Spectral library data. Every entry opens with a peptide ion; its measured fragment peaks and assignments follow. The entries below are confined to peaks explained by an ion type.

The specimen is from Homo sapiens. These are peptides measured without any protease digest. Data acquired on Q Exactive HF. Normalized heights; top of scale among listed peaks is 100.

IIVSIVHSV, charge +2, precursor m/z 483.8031
86.097 100 (L/I immonium)
199.181 79 (a2)
342.178 32 (y3)
227.176 31 (b2)
740.432 22 (y7)
72.082 16 (V immonium)
641.364 12 (y6)
536.321 12 (y5-H2O)
110.072 11 (H immonium)
324.167 9 (y3-H2O)
441.247 8 (y4)
623.353 8 (y6-H2O)
437.252 6 (SIVH internal)
237.135 5 (VH internal)
722.421 5 (y7-H2O)
282.182 5 (IVS-H2O internal)
225.099 4 (HS internal)
185.166 4 (IV-CO internal)
554.332 3 (y5)
300.193 3 (IVS internal)
423.235 3 (y4-H2O)
399.261 3 (VSIV internal)
187.108 2 (y2-H2O)
326.245 2 (b3)
213.160 1 (IV internal)
350.219 1 (IVH internal)
Certainty: firm

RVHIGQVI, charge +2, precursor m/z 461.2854
691.401 100 (b6)
72.082 54 (V immonium)
86.097 47 (L/I immonium)
663.404 28 (a6)
393.236 27 (b3)
762.472 27 (a7)
563.341 21 (b5)
506.320 18 (b4)
101.072 17 (Q immonium)
132.102 15 (y1)
231.171 12 (y2)
790.470 10 (b7)
186.088 9 (GQ internal)
478.327 9 (a4)
84.045 8 (Q-NH3 immonium)
299.172 5 (IGQ internal)
285.156 4 (GQV internal)
256.177 4 (b2)
Certainty: firm

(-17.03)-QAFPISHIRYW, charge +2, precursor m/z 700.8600
861.440 100 (y6)
120.081 82 (F immonium)
183.150 48 (PI-CO internal)
1400.704 31 (parent)
1071.573 28 (y8)
774.405 23 (y5)
637.345 22 (y4)
524.262 20 (y3)
298.177 20 (PIS internal)
136.076 19 (Y immonium)
974.518 18 (y7)
205.098 12 (y1)
536.292 12 (y8++)
427.198 11 (b4)
211.145 9 (PI internal)
159.092 9 (W immonium)
Certainty: firm

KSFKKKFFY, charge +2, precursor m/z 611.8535
120.081 100 (F immonium)
1222.698 90 (parent)
1007.571 45 (y7)
329.150 36 (y2)
1094.605 33 (y8)
182.082 32 (y1)
732.406 31 (y5)
136.076 27 (Y immonium)
619.394 25 (b5)
860.503 24 (y6)
747.486 22 (b6)
604.312 17 (y4)
198.124 13 (b2-H2O)
101.108 13 (a1)
Certainty: firm